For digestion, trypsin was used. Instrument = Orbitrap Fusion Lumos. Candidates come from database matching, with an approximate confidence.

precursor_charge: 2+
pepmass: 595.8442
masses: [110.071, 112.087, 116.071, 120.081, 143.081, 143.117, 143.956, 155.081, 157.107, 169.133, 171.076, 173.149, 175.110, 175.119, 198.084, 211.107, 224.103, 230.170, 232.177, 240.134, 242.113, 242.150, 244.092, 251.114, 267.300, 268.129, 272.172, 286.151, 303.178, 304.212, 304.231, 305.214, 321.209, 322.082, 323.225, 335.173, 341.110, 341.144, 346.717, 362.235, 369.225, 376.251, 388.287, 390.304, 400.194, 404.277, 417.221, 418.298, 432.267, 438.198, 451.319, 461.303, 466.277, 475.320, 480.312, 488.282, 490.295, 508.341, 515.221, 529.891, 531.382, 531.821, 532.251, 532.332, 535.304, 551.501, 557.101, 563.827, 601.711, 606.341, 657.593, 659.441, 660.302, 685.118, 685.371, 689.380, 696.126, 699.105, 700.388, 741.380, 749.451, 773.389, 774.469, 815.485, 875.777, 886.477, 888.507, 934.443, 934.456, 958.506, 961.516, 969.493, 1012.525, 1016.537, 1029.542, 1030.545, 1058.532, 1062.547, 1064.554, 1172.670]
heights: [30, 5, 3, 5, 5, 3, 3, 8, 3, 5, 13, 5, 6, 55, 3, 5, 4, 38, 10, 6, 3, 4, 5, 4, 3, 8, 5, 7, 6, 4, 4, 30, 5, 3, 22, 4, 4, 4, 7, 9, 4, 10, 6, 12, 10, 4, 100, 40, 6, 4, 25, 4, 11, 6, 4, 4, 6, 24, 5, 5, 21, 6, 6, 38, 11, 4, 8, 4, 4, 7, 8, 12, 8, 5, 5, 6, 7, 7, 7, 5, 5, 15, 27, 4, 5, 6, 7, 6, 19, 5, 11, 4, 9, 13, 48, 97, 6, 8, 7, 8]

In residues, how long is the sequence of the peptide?
Residues: 7.

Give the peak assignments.
y1 +R (175.119), y2 +Q (303.178), y3 +N (417.221), y4 +D (532.251), y5 +Q (660.302), y6 +L (773.389), b1 +[+304.2071]-L (418.298), b2 +L (531.382), b3 +Q (659.441), b4 +D (774.469), b5 +N (888.507), y1-H2O (157.107), y2-NH3 (286.151), y3-NH3 (400.194), y4-NH3 (515.221), a1 (390.304), immonium R-NH3 (112.087), whole tag (305.214)

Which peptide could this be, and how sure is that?
[+304.2071]-LLQDNQR
Certainty: confident
Alternative assignments: none

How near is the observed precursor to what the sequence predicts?
The m/z should be 595.8443 in theory, so the error is -0.1 ppm.

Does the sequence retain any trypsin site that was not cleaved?
None were missed.

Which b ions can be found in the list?
b1, b2, b3, b4 and b5.